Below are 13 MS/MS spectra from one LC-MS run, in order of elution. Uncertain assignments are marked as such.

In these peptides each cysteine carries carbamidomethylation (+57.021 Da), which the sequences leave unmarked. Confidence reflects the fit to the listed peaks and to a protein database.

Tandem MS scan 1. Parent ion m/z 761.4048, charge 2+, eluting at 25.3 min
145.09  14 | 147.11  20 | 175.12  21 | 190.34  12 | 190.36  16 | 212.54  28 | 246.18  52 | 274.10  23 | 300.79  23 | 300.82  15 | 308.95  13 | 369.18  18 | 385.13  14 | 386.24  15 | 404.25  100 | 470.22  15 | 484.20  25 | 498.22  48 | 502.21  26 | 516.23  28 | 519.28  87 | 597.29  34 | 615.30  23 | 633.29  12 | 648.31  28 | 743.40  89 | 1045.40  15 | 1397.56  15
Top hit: unassigned
Neutral mass: 1520.795 Da

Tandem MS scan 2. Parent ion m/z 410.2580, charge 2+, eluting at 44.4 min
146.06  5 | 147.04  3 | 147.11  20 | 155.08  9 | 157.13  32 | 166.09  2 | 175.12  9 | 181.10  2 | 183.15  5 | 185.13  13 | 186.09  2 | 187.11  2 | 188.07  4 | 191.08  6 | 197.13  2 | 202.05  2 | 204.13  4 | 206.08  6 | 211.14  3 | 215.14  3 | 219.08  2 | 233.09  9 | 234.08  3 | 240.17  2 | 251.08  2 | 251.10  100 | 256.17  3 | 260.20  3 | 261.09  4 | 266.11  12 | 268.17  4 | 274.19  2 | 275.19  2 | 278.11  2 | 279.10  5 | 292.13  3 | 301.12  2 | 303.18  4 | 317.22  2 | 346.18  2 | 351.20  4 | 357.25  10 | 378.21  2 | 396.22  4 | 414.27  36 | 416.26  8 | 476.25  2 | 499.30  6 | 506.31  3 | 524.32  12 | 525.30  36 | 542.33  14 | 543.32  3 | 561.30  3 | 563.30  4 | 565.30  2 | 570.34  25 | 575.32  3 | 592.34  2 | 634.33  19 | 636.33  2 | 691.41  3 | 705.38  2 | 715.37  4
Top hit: KVQFLGK
Certainty: likely
Neutral mass: 818.501 Da
What each peak is: 147.11 [y1]; 204.13 [y2]; 317.22 [y3]; 592.34 [y5]; 691.41 [y6]; 187.11 [y2-NH3]; 575.32 [y5-NH3]; 211.14 [b2-NH3]
Probable second peptide in the scan: ALAM(+15.99)LQR, 2+, precursor 409.73. Ions: 175.12 [y1]; 185.13 [b2]; 256.17 [b3]; 303.18 [y2]; 416.26 [y3]; 563.30 [y4]; 634.33 [y5]

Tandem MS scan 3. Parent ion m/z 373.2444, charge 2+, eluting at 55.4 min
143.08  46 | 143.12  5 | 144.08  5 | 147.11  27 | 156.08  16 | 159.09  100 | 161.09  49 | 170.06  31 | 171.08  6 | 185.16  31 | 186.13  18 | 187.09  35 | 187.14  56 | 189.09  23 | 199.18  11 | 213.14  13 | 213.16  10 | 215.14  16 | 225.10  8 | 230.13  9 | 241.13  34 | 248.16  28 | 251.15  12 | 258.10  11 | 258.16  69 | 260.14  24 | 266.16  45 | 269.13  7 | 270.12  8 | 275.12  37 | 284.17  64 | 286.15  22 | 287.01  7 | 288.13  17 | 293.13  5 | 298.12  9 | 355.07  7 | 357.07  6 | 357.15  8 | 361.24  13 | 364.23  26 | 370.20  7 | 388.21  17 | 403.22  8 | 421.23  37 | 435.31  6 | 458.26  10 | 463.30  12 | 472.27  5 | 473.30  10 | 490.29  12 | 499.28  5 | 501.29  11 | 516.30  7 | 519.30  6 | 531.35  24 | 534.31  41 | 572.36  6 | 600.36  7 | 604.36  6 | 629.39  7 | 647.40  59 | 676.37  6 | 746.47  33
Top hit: TLAVITK
Certainty: unlikely
Neutral mass: 744.474 Da
What each peak is: 147.11 [y1]; 248.16 [y2]; 361.24 [y3]; 531.35 [y5]; 215.14 [b2]; 187.14 [a2]
Probable second peptide in the scan: STWVILHHK, 3+, precursor 374.21. Ions: 189.09 [b2]; 284.17 [y2]; 421.23 [y3]; 534.31 [y4]; 647.40 [y5]; 746.47 [y6]

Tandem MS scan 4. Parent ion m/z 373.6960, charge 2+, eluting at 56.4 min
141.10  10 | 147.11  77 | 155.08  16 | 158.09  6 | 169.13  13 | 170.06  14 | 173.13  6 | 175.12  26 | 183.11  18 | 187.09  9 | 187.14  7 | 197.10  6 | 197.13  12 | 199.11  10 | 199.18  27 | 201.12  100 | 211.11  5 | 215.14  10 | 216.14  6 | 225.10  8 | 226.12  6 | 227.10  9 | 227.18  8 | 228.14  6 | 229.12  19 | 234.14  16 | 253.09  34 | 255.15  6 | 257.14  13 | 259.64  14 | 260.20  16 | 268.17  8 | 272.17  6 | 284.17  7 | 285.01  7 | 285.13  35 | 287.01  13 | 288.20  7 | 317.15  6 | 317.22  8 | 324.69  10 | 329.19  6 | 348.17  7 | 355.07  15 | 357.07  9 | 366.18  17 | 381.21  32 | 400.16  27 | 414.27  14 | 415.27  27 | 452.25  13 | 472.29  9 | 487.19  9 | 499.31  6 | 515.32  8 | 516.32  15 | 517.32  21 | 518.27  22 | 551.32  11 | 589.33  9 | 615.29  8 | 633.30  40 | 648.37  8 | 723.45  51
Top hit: no peptide assigned
Neutral mass: 745.377 Da

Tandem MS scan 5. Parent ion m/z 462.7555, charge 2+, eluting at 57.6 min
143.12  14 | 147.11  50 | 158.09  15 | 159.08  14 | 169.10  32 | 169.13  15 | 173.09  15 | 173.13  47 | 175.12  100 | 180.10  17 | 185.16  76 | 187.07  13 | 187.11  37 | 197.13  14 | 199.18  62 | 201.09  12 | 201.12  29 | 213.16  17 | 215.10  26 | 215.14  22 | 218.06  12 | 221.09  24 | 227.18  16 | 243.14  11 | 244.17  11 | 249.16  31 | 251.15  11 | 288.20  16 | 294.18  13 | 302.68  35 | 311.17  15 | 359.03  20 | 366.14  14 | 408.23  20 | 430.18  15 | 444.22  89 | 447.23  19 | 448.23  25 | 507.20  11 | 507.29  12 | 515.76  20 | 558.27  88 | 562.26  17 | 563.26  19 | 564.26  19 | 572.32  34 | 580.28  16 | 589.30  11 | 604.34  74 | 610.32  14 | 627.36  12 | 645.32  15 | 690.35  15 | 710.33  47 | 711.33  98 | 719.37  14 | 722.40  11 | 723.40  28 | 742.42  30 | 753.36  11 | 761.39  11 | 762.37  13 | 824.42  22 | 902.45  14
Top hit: unidentified
Neutral mass: 923.496 Da

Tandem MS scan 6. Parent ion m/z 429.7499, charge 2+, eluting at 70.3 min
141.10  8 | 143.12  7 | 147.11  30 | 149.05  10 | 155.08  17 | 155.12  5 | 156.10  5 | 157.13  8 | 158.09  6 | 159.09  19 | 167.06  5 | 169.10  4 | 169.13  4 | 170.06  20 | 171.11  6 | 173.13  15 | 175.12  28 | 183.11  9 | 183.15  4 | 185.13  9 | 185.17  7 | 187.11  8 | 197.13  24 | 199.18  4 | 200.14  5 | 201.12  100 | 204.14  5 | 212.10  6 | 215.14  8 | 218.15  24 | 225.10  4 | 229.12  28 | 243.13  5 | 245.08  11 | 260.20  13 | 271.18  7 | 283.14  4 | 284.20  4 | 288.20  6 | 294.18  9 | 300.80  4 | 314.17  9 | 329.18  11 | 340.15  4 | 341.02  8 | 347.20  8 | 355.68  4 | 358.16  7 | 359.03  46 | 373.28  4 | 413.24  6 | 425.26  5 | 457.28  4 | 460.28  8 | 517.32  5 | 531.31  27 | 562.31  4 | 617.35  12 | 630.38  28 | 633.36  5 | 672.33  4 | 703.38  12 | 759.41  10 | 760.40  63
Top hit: DLVAIEAK
Certainty: probable
Molecular formula: C38H67N9O13 | Calculated mass: 857.4858 Da | Precursor error: -0.7 ppm | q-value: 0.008 | Species: Rattus norvegicus | Neutral mass: 857.485 Da
What each peak is: 147.11 [y1]; 218.15 [y2]; 347.20 [y3]; 460.28 [y4]; 531.31 [y5]; 630.38 [y6]; 229.12 [b2]; 200.14 [y2-H2O]; 329.18 [y3-H2O]; 201.12 [a2]; 284.20 [LVA internal]; 314.17 [AIE internal]; 413.24 [VAIE internal]

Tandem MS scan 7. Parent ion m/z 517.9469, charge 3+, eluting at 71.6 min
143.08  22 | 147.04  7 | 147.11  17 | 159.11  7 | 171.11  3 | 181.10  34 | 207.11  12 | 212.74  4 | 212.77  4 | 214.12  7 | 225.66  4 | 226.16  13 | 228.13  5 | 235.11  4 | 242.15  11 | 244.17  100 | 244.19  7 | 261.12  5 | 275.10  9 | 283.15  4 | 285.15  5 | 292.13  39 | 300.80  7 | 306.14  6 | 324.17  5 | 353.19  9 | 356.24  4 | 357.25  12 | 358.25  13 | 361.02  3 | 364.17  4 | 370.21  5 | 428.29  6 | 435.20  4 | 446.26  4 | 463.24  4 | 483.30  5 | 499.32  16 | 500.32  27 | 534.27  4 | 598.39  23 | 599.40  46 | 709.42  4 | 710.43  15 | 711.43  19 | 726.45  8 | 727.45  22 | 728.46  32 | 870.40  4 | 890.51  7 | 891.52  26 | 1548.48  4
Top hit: none found
Neutral mass: 1550.819 Da

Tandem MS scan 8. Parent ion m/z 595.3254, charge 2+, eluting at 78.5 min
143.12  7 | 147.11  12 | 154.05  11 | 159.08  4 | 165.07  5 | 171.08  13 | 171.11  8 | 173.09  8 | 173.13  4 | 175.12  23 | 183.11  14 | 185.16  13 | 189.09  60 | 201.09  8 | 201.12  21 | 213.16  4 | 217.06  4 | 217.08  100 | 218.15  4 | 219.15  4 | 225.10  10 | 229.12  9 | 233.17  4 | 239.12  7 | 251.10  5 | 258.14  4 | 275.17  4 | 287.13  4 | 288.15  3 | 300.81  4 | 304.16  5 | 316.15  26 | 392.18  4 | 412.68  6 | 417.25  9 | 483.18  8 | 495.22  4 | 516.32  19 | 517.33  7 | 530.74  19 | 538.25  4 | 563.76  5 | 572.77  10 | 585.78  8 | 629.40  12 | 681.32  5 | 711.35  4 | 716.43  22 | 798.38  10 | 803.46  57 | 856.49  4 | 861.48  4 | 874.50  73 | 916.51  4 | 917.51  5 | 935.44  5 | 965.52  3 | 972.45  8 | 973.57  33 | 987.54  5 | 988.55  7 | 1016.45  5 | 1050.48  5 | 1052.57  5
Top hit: KEESSLDLIR
Certainty: probable
Molecular formula: C50H88N14O19 | Calculated mass: 1188.6350 Da | Precursor error: +1.0 ppm | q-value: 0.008 | Species: Rattus norvegicus | Neutral mass: 1188.636 Da
What each peak is: 175.12 [y1]; 516.32 [y4]; 629.40 [y5]; 716.43 [y6]; 803.46 [y7]; 258.14 [b2]

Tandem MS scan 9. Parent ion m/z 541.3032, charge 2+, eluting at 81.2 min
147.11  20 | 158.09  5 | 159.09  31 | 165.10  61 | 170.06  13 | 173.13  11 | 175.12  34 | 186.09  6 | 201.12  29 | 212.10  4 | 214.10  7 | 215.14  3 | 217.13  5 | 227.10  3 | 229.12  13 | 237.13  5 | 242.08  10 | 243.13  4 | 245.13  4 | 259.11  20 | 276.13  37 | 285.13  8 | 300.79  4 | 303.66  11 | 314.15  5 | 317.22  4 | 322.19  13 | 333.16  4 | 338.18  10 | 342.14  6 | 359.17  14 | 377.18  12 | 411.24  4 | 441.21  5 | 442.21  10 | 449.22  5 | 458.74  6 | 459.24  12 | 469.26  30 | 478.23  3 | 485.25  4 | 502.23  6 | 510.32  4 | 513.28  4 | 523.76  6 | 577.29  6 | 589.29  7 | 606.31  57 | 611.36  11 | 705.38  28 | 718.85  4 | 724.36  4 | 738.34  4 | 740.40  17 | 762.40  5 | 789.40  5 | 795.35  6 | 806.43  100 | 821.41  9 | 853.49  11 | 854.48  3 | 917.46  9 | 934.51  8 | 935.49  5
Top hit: DLLETVHVR
Certainty: probable
Molecular formula: C47H80N14O15 | Calculated mass: 1080.5928 Da | Precursor error: -0.8 ppm | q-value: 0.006 | Species: Rattus norvegicus | Neutral mass: 1080.592 Da
What each peak is: 175.12 [y1]; 411.24 [y3]; 510.32 [y4]; 611.36 [y5]; 740.40 [y6]; 853.49 [y7]; 229.12 [b2]; 158.09 [y1-NH3]; 201.12 [a2]
Probable second peptide in the scan: FQTVHFFR, 2+, precursor 541.28. Ions: 276.13 [b2]; 322.19 [y2]; 377.18 [b3]; 469.26 [y3]; 606.31 [y4]; 705.38 [y5]; 806.43 [y6]

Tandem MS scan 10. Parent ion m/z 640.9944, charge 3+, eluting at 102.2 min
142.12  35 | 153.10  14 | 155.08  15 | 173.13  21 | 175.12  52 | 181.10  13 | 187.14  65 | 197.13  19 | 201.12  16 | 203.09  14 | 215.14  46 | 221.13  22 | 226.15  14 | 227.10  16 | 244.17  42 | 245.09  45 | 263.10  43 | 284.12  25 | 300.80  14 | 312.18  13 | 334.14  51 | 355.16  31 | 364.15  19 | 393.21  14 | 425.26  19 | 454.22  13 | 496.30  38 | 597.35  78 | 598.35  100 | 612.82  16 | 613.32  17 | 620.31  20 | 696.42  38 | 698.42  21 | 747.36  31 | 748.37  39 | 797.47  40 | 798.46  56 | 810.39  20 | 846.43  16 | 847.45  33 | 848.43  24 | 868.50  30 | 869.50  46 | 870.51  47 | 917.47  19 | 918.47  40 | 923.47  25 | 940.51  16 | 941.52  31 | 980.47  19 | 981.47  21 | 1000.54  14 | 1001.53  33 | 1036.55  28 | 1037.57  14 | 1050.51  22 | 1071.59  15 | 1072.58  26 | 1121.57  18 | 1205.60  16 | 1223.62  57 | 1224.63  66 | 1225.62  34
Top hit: no reliable match
Neutral mass: 1919.961 Da

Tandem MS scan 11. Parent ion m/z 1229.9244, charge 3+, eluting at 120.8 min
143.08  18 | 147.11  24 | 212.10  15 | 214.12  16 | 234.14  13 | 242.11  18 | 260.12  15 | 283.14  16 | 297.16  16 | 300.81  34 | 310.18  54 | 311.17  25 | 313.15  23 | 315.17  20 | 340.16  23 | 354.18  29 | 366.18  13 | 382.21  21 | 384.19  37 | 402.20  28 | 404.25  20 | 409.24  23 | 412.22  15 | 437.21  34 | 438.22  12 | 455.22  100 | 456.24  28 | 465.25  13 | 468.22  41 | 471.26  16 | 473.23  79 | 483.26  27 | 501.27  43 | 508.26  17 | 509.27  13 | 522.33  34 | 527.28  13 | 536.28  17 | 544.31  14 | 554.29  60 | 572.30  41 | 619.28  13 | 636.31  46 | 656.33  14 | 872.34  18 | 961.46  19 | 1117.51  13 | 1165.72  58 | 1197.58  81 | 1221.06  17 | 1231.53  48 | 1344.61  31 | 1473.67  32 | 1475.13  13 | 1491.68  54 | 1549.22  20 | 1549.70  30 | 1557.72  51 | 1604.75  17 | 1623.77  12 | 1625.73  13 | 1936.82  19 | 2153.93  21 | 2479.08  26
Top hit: unassigned
Neutral mass: 3686.751 Da

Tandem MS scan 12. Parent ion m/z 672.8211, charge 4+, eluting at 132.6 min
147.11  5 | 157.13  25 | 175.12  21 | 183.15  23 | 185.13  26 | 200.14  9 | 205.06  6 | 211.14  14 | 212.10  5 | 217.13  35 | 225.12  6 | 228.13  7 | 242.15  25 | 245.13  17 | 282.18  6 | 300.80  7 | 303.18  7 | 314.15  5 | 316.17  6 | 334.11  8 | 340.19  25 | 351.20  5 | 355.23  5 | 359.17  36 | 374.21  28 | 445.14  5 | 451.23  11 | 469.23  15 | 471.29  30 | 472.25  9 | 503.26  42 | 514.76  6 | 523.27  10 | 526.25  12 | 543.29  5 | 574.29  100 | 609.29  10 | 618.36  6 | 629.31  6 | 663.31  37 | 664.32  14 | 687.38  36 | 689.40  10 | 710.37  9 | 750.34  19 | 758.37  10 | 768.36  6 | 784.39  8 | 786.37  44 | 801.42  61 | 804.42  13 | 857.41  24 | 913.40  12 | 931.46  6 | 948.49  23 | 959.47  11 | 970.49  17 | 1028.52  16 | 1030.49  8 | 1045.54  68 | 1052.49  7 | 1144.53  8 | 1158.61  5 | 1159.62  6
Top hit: no peptide assigned
Neutral mass: 2687.255 Da
Several fragments fit a peptide of similar m/z: IAPLEEGM(+15.99)LPFNLAEAQR, 3+, precursor 672.35. Ions: 175.12 [y1]; 185.13 [b2]; 282.18 [b3]; 303.18 [y2]; 374.21 [y3]; 503.26 [y4]; 574.29 [y5]; 687.38 [y6]; 710.37 [b7]; 801.42 [y7]; 857.41 [b8]; 948.49 [y8]; 970.49 [b9]; 1045.54 [y9]

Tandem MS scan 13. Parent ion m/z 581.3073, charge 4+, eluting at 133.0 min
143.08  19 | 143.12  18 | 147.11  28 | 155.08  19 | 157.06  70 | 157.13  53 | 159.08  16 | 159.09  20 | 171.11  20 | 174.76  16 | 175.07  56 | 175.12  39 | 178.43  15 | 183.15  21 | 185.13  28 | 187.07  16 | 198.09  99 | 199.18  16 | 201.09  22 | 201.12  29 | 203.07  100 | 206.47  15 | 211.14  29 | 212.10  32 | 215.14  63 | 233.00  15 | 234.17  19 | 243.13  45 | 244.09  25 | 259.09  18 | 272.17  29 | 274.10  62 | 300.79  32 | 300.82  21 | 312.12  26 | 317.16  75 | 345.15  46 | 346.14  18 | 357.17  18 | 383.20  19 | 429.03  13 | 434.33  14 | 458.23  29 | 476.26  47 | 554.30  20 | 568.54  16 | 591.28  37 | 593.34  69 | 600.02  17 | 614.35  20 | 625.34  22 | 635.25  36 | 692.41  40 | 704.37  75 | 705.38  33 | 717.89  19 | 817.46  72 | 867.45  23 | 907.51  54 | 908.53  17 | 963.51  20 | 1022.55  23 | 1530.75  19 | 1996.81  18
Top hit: GREGAVPQRQNTNPLDLAVMR
Certainty: likely
Neutral mass: 2321.200 Da
What each peak is: 175.12 [y1]; 476.26 [y4]; 704.37 [y6]; 817.46 [y7]; 867.45 [b16^2]

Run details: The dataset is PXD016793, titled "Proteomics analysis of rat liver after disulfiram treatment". Sample: Rattus norvegicus. The study asks how long-term dietary disulfiram changes the liver proteome in relation to its anti-obesity effects. Male Sprague-Dawley rats were fed standard diet alone or supplemented with a low or high dose of disulfiram for 12 weeks (8 per group). Livers were analysed by label-free proteomics. Conditions of this sample: strain: Sprague-Dawley; material: liver; treatment: disulfiram; dose: 100 mg/kg body weight; medium: standard diet; time: 12 weeks. The digestion used trypsin. The mass spectrometer used was Q Exactive, with HCD as the fragmentation method.